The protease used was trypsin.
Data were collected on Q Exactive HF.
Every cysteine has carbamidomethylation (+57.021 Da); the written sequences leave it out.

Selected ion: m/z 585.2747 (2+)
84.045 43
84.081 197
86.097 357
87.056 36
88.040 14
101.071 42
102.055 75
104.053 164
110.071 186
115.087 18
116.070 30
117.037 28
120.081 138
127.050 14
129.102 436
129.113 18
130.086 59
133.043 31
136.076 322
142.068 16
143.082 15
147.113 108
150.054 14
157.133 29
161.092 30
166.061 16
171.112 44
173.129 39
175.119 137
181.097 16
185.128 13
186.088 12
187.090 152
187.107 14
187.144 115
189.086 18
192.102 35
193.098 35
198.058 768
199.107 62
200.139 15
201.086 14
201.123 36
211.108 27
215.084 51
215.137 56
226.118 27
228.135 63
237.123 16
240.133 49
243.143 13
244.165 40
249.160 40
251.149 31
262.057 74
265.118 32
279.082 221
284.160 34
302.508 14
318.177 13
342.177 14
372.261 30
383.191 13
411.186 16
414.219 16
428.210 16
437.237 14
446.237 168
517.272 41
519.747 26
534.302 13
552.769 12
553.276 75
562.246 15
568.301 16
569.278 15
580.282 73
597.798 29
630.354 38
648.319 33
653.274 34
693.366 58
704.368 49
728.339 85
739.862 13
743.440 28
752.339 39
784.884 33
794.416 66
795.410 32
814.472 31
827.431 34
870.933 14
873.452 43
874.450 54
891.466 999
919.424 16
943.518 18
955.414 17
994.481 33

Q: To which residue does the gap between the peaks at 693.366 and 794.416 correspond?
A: The interval measures 101.050 and matches threonine (T), residue mass 101.048.

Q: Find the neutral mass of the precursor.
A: 1168.535 Da, calculated as (m/z − 1.00728) × 2.

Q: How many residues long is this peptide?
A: Residue count: 9.

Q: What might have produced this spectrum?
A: MM[Oxidation]PTINYQR - good; M[Oxidation]MPTINYQR - speculative

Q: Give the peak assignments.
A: 175.119 y1, 580.282 y4, 693.366 y5, 794.416 y6, 891.466 y7, 446.237 y7++, 279.082 b2, 873.452 y7-H2O, 215.084 b2-CH4SO, 553.276 p-CH4SO++, 84.045 Imm-Q-NH3, 86.097 Imm-L/I, 87.056 Imm-N, 101.071 Imm-Q, 104.053 Imm-M, 129.113 Imm-R, 136.076 Imm-Y